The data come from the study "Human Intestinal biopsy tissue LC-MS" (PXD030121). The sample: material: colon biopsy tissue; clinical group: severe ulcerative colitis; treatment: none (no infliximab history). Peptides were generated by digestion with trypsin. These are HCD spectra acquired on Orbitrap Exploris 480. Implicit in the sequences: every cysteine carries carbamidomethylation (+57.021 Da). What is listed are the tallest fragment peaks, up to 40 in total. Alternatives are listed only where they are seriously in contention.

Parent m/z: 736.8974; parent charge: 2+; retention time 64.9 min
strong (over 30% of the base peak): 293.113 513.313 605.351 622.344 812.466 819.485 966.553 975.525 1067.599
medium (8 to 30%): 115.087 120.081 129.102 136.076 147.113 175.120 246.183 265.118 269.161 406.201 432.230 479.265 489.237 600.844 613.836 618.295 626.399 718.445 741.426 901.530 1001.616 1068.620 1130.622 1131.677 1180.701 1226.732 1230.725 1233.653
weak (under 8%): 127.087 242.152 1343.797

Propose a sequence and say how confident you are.
YEITFTLPPVHR (99%)

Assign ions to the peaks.
120.081 -> Imm-F, 136.076 -> Imm-Y, 175.120 -> y1, 265.118 -> a2, 293.113 -> b2, 406.201 -> b3, 489.237 -> b4-H2O, 605.351 -> y5, 718.445 -> y6, 819.485 -> y7, 966.553 -> y8, 1067.599 -> y9, 1180.701 -> y10

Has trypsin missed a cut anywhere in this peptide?
Missed sites: 0.

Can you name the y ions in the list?
y1, y5, y6, y7, y8, y9 and y10.

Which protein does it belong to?
Adipose-secreted signaling protein (ADISSP, Q9GZN8), residues 64 to 75.

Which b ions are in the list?
b2 and b3.